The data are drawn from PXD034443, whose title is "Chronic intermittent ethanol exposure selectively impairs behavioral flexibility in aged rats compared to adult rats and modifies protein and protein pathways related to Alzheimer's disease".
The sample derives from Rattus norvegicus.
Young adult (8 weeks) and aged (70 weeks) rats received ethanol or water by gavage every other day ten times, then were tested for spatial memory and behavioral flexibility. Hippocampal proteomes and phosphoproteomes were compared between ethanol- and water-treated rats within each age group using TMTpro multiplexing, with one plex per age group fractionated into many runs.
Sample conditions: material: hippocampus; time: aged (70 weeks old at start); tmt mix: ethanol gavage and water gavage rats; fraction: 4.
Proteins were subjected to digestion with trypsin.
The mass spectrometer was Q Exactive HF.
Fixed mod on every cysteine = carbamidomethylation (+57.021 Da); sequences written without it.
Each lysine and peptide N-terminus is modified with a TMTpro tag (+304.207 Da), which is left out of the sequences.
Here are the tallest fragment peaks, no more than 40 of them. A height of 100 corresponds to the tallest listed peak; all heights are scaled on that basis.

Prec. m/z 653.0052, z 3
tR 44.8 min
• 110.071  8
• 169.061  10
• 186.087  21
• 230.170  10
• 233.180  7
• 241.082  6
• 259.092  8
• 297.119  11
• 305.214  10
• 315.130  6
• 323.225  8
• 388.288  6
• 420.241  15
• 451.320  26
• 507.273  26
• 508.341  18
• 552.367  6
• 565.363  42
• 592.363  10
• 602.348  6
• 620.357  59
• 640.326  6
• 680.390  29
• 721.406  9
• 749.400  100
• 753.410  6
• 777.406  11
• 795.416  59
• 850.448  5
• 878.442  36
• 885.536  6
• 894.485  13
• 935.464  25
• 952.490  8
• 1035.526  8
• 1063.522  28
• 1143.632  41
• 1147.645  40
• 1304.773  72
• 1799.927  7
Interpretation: DSLEEGQVDDGGK (99%)
Mods: only the fixed ones | Formula: C69[13C]14H135N17[15N]4O32 | Monoisotopic mass: 1955.9933 Da | Error: +0.2 ppm | Intensity explained: 71% | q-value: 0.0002 | From protein: Transmembrane and coiled-coil domain family 1 (Tmcc1, D3ZH14) | Protein positions: 431-443 | Organism: Rattus norvegicus | Neutral mass: 1955.994 Da | Order not fixed by the main ion series: none
Labelled peaks:
b4: 749.400
y5: 795.416
b3: 620.357
y3: 565.363
b5: 878.442
y4: 680.390
b7: 1063.522
y1: 451.320
b2: 507.273
b6: 935.464
GQ internal: 186.087
y2: 508.341
b1: 420.241
y6: 894.485
y5-H2O: 777.406
EGQ-H2O internal: 297.119
intact tag: 305.214
a3: 592.363
a4: 721.406
EE internal: 259.092
a7: 1035.526
b3-H2O: 602.348
EE-H2O internal: 241.082
EGQ internal: 315.130
a5: 850.448